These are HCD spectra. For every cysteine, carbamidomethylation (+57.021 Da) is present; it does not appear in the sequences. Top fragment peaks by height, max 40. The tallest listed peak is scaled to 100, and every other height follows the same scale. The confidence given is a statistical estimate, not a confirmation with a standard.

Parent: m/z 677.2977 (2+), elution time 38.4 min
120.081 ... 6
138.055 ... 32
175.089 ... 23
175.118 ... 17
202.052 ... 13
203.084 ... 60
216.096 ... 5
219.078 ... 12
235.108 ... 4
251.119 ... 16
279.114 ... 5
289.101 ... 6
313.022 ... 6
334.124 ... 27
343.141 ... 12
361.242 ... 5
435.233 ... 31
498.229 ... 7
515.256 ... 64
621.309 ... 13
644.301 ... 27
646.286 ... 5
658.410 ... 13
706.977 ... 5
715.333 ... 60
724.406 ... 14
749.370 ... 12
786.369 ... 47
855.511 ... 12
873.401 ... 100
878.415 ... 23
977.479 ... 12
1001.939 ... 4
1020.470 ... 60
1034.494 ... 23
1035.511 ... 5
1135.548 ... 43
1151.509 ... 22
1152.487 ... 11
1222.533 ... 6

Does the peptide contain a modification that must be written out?
No, nothing to report.

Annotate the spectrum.
y1 = 175.118; y4 = 515.256; y5 = 644.301; y6 = 715.333; y7 = 786.369; y8 = 873.401; y9 = 1020.470; y10 = 1151.509; b2 = 203.084; b3 = 334.124; y4-NH3 = 498.229; a2 = 175.089; int FS = 235.108; int MF-CO = 251.119; int MF = 279.114; immonium F = 120.081

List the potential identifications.
MAMFSAAEPNER
Posterior probability: 99%
Runners-up: none found

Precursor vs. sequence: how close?
m/z (calc) = 677.2999; error = -3.3 ppm.

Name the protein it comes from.
Procollagen C-endopeptidase enhancer 2 (PCOLCE2, Q9UKZ9), residues 138 to 149.

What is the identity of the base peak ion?
Ion y8 is the peak at m/z 873.401: the last 8 residues (SAAEPNER), charge 1+.

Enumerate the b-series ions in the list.
b2 and b3.